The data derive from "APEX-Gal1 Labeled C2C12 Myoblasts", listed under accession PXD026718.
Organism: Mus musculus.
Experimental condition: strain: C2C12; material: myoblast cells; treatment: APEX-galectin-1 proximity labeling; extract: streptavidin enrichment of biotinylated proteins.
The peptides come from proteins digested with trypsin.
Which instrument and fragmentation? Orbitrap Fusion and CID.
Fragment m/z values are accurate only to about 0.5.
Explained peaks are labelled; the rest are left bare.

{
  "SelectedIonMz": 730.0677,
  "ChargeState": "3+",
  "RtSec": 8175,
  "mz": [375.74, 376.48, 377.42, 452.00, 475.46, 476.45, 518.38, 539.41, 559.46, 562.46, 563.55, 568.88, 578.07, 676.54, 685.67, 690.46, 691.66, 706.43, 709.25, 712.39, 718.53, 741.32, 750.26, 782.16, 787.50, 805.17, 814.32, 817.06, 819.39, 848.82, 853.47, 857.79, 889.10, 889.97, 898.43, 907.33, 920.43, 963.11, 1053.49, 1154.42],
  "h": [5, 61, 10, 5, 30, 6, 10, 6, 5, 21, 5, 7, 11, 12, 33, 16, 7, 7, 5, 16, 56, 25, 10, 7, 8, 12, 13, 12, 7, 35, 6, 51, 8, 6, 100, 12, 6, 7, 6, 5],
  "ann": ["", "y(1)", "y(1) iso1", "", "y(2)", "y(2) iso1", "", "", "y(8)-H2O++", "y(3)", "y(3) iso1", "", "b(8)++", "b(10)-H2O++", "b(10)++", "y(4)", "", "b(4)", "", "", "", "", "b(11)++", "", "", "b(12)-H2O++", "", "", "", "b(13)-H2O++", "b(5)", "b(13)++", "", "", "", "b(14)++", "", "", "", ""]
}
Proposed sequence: [+229.1629]-EALYFSLTNTEQSVK[+229.1629]
Assignment confidence: high, 99%
Modified residues: a TMT 6/10/11-plex tag on the N-terminus and a TMT 6/10/11-plex tag on K15
Error: -0.7 ppm
Order taken from the database: E1-Y4, S6-T8, N9-T10